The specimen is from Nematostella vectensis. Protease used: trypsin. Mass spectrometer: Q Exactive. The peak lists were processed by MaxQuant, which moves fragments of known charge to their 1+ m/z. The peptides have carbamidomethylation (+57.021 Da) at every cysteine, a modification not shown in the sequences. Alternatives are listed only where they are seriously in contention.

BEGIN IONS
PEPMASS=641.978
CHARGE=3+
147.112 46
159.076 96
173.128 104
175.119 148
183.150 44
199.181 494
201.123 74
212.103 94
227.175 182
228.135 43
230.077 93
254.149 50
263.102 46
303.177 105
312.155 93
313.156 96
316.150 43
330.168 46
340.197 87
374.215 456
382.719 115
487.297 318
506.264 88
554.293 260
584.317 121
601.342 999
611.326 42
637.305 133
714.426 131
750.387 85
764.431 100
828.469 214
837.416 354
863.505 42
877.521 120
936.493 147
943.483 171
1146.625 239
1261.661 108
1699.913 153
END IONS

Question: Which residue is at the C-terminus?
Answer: R (arginine).

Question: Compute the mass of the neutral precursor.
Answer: With 1.00728 as the proton mass, (m/z − 1.00728) × 3 = 1922.912 Da.

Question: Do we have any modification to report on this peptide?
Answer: No modification to report.

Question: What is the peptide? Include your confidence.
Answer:
  ASIDAFDNFDNINLAQR - very high, 99%

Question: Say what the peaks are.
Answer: b2+ at 159.08; int. SI-CO at 173.13; y1+ at 175.12; int. SI at 201.12; int. NI at 228.14; int. DN at 230.08; b3-H2O+ at 254.15; int. FD at 263.10; y2+ at 303.18; int. SID at 316.15; y3+ at 374.22; y4+ at 487.30; y5-NH3+ at 584.32; y5+ at 601.34; y6+ at 714.43; y7+ at 828.47